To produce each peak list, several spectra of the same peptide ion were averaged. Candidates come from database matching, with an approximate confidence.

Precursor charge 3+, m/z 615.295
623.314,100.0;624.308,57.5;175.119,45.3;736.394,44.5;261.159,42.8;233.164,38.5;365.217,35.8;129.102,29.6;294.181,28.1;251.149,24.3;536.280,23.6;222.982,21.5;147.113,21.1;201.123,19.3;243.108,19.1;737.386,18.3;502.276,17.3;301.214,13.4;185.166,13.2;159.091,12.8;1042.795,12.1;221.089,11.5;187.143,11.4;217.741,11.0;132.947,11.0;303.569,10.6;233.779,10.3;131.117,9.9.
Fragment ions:
147.113: y1
294.181: y2
365.217: y3
536.280: y5
623.314: y6
736.394: y7
261.159: b2
129.102: y1-H2O
233.164: a2
201.123: internal-IS
243.108: internal-GNA
624.308: y6 isotope
737.386: y7 isotope
Top hit: LFLC(cam)C(cam)ADN(deam)LISGNAFK
Estimated confidence: 0.90
Modifications: carbamidomethylation on C4, carbamidomethylation on C5 and deamidation on N8
Elemental formula: C81H126N20O25S2
Monoisotopic mass: 1842.8644 Da
Protein match: Peptidase B (pepB, P37095)
Organism: Escherichia coli
Order not fixed by the main ion series: L1-F2, L3-L9, G12-N13

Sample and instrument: The sample was taken from Escherichia coli. Tandem mass spectra were obtained by HCD.